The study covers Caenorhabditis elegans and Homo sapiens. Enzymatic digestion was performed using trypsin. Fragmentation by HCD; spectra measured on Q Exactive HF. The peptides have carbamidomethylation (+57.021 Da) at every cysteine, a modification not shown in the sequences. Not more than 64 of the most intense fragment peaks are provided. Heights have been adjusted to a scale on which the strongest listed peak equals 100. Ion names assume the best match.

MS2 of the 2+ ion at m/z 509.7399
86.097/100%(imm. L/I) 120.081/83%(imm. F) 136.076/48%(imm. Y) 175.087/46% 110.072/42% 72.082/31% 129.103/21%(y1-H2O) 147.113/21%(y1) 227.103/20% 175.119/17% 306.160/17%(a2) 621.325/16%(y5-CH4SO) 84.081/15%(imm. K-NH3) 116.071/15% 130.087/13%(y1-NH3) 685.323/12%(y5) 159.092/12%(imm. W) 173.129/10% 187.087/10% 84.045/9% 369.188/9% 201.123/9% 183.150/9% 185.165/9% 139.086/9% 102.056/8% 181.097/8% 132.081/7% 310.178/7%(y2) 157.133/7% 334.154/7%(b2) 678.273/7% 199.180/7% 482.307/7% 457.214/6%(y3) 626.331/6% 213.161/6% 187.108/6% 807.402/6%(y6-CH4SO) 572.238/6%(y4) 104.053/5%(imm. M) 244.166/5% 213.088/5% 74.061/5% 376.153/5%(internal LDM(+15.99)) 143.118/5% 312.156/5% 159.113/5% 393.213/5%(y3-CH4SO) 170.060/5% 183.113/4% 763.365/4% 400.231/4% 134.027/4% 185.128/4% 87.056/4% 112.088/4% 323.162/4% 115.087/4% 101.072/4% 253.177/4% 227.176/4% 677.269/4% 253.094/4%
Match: FWLDM(+15.99)YK (high)
Formula: C50H67N9O12S; Calculated mass: 1017.4630 Da; Mass error: +2.2 ppm; Share of listed intensity explained: 50%; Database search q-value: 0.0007; Organism: Caenorhabditis elegans; Precursor neutral mass: 1017.465 Da